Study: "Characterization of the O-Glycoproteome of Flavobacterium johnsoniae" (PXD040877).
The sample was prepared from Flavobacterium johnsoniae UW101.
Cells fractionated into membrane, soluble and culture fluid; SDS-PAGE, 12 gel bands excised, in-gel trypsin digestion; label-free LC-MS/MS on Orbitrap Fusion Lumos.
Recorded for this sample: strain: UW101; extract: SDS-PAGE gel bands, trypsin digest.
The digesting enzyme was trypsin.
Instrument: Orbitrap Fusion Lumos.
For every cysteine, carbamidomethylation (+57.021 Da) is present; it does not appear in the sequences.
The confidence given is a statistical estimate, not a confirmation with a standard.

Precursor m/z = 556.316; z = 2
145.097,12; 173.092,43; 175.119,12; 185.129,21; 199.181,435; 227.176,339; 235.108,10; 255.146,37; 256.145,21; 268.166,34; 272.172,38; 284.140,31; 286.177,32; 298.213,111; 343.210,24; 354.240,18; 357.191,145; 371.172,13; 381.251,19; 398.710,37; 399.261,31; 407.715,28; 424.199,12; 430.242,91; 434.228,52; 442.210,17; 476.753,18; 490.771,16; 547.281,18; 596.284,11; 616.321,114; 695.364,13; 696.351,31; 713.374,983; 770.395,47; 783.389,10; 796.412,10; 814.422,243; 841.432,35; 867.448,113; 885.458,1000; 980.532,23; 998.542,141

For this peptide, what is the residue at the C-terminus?
R, arginine.

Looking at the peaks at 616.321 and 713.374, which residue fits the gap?
gap=97.053; residue=proline (P); residue mass=97.053

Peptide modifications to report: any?
No modification to report.

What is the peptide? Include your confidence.
ILATPWSAPR [near certain, 99%]

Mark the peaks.
int. AT-CO at 145.097; int. AT at 173.092; y1 at 175.119; int. LA at 185.129; a2 at 199.181; b2 at 227.176; y2-NH3 at 255.146; int. PW-CO at 256.145; int. LAT-H2O at 268.166; y2 at 272.172; int. PW at 284.140; int. LAT at 286.177; b3 at 298.213; y3 at 343.210; y6++ at 357.191; int. PWS at 371.172; b4-H2O at 381.251; y7-H2O++ at 398.710; b4 at 399.261; y7++ at 407.715; y4 at 430.242; y8-H2O++ at 434.228; int. PWSA at 442.210; y9-H2O++ at 490.771; y5 at 616.321; y6-H2O at 695.364; y6-NH3 at 696.351; y6 at 713.374; y7-H2O at 796.412; y7 at 814.422; y8-H2O at 867.448; y8 at 885.458; y9-H2O at 980.532; y9 at 998.542